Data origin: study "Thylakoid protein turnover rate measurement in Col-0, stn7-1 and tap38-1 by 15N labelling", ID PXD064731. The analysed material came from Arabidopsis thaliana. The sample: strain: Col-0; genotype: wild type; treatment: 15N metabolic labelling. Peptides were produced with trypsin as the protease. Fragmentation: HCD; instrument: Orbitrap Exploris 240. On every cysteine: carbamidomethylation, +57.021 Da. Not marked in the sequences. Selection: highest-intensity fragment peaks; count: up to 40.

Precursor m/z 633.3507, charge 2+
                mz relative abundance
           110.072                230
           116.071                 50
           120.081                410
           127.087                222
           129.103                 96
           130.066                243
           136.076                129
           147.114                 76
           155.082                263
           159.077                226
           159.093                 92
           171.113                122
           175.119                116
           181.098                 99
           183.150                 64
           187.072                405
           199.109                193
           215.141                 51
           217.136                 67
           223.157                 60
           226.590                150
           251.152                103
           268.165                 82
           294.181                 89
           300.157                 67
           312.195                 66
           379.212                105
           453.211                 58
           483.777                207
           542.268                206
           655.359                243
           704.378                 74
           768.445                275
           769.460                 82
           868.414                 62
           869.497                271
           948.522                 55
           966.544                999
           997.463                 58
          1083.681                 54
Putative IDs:
#1 DALPTLLYGFR, probability 99%
Matched intensity: 66%
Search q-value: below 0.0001
Observed mass: 1264.687 Da
Peak annotations:
ion	m/z
y1	175.119
y3	379.212
y4	542.268
y5	655.359
y6	768.445
y7	869.497
y8	966.544
y8(2+)	483.777
b2	187.072
b3	300.157
a2	159.077
int. PT-CO	171.113
int. PT-H2O	181.098
int. PT	199.109
int. TL	215.141
int. LPT-H2O	294.181
int. LPT	312.195
imm(F)	120.081
imm(Y)	136.076